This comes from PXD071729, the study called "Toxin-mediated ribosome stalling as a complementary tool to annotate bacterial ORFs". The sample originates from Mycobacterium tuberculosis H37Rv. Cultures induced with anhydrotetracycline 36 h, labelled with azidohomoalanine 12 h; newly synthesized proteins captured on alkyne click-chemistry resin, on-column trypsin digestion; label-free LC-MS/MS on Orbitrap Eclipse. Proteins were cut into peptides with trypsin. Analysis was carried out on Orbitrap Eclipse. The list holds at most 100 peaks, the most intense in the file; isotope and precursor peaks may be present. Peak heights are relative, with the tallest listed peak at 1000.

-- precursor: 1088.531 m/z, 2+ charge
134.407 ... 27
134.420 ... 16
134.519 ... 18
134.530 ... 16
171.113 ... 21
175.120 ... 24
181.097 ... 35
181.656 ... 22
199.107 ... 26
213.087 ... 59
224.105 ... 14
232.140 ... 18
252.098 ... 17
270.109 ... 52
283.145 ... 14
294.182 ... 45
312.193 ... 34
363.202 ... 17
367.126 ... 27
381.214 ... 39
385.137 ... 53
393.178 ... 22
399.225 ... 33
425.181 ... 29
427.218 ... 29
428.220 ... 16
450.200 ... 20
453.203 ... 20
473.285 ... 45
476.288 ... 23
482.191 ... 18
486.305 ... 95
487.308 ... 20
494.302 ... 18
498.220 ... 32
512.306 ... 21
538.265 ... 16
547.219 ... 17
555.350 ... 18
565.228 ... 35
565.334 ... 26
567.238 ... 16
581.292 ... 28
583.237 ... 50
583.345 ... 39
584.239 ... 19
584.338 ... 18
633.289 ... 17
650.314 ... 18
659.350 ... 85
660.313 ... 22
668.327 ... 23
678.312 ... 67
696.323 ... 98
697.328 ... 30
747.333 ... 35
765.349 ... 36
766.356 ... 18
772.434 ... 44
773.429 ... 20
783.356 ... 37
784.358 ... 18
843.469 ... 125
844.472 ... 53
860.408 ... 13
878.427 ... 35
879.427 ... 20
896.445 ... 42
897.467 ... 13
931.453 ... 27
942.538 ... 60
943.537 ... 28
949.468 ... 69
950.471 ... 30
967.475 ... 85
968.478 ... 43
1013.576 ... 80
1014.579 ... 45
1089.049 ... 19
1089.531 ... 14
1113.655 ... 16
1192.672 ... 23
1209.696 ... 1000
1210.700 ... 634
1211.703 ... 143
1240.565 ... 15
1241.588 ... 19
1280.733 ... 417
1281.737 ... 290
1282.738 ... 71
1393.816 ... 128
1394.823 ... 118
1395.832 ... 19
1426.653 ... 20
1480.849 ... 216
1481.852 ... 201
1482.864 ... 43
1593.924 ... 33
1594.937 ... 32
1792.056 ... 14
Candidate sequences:
* FYNLVLADC[Carbamidomethyl]GAGFFDPLTR [90%]
Modifications: carbamidomethylation on C9; Calculated mass: 2175.0459 Da; Share of listed intensity explained: 6%; Protein: ESX-1 secretion-associated protein EspI (espI, P9WJC5); Species: Mycobacterium tuberculosis; Order not shown by the fragments: F1-N3, V5-L6, C9-D15, P16-T18
Fragment annotation: y1 = 175.120; y4 = 486.305; y11 = 1240.565; y12^2 = 678.312; y13 = 1426.653; b3 = 425.181; b4 = 538.265; y7-NH3 = 878.427; a2 = 283.145; y4 13C = 487.308; y7-NH3 13C = 879.427
Another precursor seems to contribute: DGPDPTLSLAPVAVALGEQLGR/2 at m/z 1088.58, with y2 = 232.140; b3 = 270.109; b4 = 385.137; y4 = 473.285; b5 = 482.191; b6 = 583.237; y6 = 659.350; b7 = 696.323; y7 = 772.434; b8 = 783.356; y8 = 843.469; y9 = 942.538; b10 = 967.475; y10 = 1013.576; y12 = 1209.696; y13 = 1280.733; y14 = 1393.816; y15 = 1480.849; y16 = 1593.924